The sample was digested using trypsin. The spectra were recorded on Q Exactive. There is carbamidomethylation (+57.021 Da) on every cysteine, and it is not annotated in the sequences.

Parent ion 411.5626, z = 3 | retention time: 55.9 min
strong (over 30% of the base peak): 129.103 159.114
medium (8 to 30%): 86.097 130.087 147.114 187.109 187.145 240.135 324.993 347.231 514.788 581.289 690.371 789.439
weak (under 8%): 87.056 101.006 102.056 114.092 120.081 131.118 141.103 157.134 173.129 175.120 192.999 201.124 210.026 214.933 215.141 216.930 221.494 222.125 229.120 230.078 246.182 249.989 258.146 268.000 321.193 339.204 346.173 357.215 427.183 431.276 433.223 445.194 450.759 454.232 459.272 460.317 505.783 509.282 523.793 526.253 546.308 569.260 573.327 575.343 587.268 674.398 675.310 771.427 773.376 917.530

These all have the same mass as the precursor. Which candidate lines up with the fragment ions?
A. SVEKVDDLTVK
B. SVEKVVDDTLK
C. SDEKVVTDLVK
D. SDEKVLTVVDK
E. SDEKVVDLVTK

A, namely SVEKVDDLTVK.

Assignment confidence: 0.99
Matched peaks:
m/z 147.114: y1
m/z 246.182: y2
m/z 347.231: y3
m/z 460.317: y4
m/z 575.343: y5
m/z 690.371: y6
m/z 789.439: y7
m/z 917.530: y8
m/z 459.272: y8^2+
m/z 523.793: y9^2+
m/z 573.327: y10^2+
m/z 187.109: b2
m/z 773.376: b7
m/z 129.103: y1-H2O
m/z 130.087: y1-NH3
m/z 771.427: y7-H2O
m/z 450.759: y8-NH3^2+
m/z 514.788: y9-H2O^2+
m/z 159.114: a2
m/z 173.129: internal-TV-CO
m/z 187.145: internal-LT-CO
m/z 201.124: internal-TV
m/z 215.141: internal-LT
m/z 229.120: internal-VE
m/z 240.135: internal-EK-H2O
m/z 258.146: internal-EK
m/z 339.204: internal-VEK-H2O
m/z 357.215: internal-VEK
m/z 445.194: internal-DDLT
m/z 86.097: immonium L/I
m/z 102.056: immonium E